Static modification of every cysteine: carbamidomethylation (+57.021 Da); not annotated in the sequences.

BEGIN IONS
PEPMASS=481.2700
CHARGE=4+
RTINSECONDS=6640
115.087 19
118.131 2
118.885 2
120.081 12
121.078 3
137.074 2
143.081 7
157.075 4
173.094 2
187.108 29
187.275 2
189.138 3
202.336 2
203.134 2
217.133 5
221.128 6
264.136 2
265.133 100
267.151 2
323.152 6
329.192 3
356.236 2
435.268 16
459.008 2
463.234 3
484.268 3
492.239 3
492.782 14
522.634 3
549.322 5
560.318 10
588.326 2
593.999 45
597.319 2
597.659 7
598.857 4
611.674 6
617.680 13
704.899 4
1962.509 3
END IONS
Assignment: GATNRPDIIDSALLRPGR
Match confidence: fairly high, 90%
Elemental formula: C81H140N28O26
Mass error: +0.8 ppm
Explained intensity: 12%
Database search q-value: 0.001
Precursor neutral mass: 1921.051 Da
Peptide ends: one end was not made by the enzyme
Residues whose order the peaks leave open: G1-I8, S11-A12, L13-R15, P16-R18
Ion assignments:
- y8 2+, 435.27
- y9 2+, 492.78
- y10 2+, 549.32
- y3, 329.19
- y9-NH3 2+, 484.27
- y6 2+, 356.24

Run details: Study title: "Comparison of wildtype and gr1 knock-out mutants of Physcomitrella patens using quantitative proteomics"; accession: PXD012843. The sample under study is from Physcomitrium patens. Digestion: trypsin. Fragmentation by HCD; spectra measured on Q Exactive.